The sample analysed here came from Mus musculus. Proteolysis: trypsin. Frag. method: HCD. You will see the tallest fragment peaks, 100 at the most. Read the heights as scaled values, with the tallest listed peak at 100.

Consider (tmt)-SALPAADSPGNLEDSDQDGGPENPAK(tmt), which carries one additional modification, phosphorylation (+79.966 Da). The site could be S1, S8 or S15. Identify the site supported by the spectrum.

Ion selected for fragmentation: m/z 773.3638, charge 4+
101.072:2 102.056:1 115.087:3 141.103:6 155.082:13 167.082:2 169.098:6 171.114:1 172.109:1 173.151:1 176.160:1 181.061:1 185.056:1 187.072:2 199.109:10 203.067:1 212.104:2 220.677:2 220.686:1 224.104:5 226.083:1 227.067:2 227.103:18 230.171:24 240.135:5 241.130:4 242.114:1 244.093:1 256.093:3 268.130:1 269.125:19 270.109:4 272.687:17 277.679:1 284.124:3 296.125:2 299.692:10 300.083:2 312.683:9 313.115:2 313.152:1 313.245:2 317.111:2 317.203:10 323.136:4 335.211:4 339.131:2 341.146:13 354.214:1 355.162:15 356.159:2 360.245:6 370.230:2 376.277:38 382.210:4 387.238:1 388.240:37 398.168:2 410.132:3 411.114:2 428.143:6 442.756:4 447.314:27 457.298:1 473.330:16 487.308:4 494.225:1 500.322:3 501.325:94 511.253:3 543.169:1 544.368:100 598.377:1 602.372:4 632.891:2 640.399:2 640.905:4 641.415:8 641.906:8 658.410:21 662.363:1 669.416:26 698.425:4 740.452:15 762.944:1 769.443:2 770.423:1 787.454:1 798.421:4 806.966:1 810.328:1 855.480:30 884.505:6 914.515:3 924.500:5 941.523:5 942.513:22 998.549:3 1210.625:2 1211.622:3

The position is S15, as in (tmt)-SALPAADSPGNLEDS(ph)DQDGGPENPAK(tmt). The fragment evidence, b8 at 942.513 and b11 at 1210.625, agrees with S15 but not with S8. b2 at 388.240, b3 at 501.325 and b7 at 855.480: consistent with S15, not with S1.

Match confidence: very strong
Assignments: 101.072 -> imm(Q); 102.056 -> imm(E); 141.103 -> internal PA-CO; 155.082 -> internal PG; 169.098 -> internal PA; 185.056 -> internal DS-H2O; 187.072 -> internal AD; 199.109 -> internal PE-CO; 203.067 -> internal DS; 212.104 -> internal NP; 224.104 -> internal SPG-H2O; 227.103 -> internal PE; 230.171 -> tag ion; 240.135 -> internal PAA; 242.114 -> internal SPG; 244.093 -> internal DQ; 269.125 -> internal PGN; 272.687 -> y3^2+; 284.124 -> internal GPE; 317.203 -> b1; 323.136 -> internal PEN-H2O; 341.146 -> internal PEN; 355.162 -> internal PAAD; 356.159 -> internal SPGN; 360.245 -> a2; 370.230 -> b2-H2O; 376.277 -> y1; 382.210 -> internal PGNL; 388.240 -> b2; 398.168 -> internal GPEN; 442.756 -> y6^2+; 447.314 -> y2; 473.330 -> a3; 501.325 -> b3; 511.253 -> internal PGNLE; 544.368 -> y3; 598.377 -> b4; 640.399 -> y4-H2O; 658.410 -> y4; 669.416 -> b5; 740.452 -> b6; 769.443 -> y5-H2O; 770.423 -> y5-NH3; 787.454 -> y5; 855.480 -> b7; 884.505 -> y6; 914.515 -> a8; 924.500 -> b8-H2O; 941.523 -> y7; 942.513 -> b8; 998.549 -> y8; 1210.625 -> b11